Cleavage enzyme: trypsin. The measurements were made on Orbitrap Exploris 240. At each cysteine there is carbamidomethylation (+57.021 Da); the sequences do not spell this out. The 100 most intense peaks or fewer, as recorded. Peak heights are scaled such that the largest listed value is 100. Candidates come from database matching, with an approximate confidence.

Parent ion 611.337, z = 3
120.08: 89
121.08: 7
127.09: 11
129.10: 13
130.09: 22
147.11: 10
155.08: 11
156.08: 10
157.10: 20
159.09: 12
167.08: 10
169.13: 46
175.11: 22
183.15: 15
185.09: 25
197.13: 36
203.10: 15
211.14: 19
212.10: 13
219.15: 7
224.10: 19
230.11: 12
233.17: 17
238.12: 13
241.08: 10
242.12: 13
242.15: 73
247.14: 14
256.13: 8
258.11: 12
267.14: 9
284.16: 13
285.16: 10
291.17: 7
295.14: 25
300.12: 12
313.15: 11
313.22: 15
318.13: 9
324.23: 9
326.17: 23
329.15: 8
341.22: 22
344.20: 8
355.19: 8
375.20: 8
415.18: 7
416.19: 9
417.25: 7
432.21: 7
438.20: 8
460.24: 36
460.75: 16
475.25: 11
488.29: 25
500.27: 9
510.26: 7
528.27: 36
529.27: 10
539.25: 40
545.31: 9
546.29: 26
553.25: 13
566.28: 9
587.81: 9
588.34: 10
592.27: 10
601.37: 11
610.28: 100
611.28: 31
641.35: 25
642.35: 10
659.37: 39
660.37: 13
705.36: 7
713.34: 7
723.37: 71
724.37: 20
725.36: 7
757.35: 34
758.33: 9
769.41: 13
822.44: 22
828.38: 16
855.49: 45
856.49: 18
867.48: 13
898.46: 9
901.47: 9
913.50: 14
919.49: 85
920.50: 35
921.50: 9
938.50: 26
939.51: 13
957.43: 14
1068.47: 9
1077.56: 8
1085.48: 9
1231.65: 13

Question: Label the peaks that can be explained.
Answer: 147.11: y1; 291.17: y3; 438.20: y4; 539.25: y5; 723.37: y7; 822.44: y8; 919.49: y9; 1077.56: y11; 587.81: y12²⁺; 1231.65: y13; 242.15: b3; 341.22: b4; 488.29: b5; 601.37: b6; 913.50: b10; 129.10: y1-H2O; 130.09: y1-NH3; 475.25: y5-CH4SO; 546.29: y6-CH4SO; 592.27: y6-H2O; 659.37: y7-CH4SO; 705.36: y7-H2O; 855.49: y9-CH4SO; 901.47: y9-H2O; 313.22: a4; 224.10: int. GPS-H2O; 238.12: int. PSA-H2O; 242.12: int. GPS; 256.13: int. PSA; 313.15: int. GPSA; 355.19: int. IGPS; 417.25: int. GIVF; 120.08: imm F; 121.08: imm F M+1; 660.37: y7-CH4SO M+1; 724.37: y7 M+1; 856.49: y9-CH4SO M+1

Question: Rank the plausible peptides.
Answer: AGIVFIGPSAPVIATM[Oxidation]GSK (high, 99%)

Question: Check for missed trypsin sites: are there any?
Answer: Missed sites: 0.